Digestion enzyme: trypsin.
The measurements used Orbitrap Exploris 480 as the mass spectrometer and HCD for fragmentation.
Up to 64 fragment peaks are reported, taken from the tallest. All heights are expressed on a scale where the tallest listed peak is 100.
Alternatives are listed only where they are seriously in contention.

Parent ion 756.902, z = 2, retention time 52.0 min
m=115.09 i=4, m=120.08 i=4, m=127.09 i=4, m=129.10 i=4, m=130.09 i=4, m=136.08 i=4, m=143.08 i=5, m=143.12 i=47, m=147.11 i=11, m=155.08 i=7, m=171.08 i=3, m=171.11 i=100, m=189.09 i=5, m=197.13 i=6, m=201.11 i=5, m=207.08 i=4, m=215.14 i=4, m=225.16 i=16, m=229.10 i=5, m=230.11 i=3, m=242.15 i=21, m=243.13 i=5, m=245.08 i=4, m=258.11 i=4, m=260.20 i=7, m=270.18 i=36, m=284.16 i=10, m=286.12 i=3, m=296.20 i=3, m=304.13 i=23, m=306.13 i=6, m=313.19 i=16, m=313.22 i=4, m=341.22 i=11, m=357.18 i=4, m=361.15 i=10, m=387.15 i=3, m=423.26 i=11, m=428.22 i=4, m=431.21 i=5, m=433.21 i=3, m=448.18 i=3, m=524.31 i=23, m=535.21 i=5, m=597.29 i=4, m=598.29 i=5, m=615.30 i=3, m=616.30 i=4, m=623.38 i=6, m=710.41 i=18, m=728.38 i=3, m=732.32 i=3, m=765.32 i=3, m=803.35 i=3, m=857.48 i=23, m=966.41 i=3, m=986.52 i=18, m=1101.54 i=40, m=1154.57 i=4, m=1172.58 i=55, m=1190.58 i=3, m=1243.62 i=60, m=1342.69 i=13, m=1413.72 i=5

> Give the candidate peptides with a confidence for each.
  VAVAADEFSVTYIK	very high

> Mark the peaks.
  147.11 y1 +K
  260.20 y2 +I
  423.26 y3 +Y
  524.31 y4 +T
  623.38 y5 +V
  710.41 y6 +S
  857.48 y7 +F
  986.52 y8 +E
  1101.54 y9 +D
  1172.58 y10 +A
  1243.62 y11 +A
  1342.69 y12 +V
  1413.72 y13 +A
  171.11 b2 +VA
  270.18 b3 +V
  341.22 b4 +A
  129.10 y1-H2O
  130.09 y1-NH3
  1154.57 y10-H2O
  143.12 a2
  313.22 a4
  115.09 AA-CO internal
  143.08 AA internal
  242.15 AVA internal
  245.08 DE internal
  258.11 AAD internal
  313.19 AVAA internal
  357.18 VAAD internal
  387.15 AADE internal
  120.08 F immonium
  136.08 Y immonium

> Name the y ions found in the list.
y1, y2, y3, y4, y5, y6, y7, y8, y9, y10, y11, y12 and y13.

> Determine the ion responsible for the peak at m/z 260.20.
Peak m/z 260.20 -> y2: the last 2 residues (IK), charge 1+.

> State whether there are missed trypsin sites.
It has none.

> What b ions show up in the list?
b2, b3 and b4.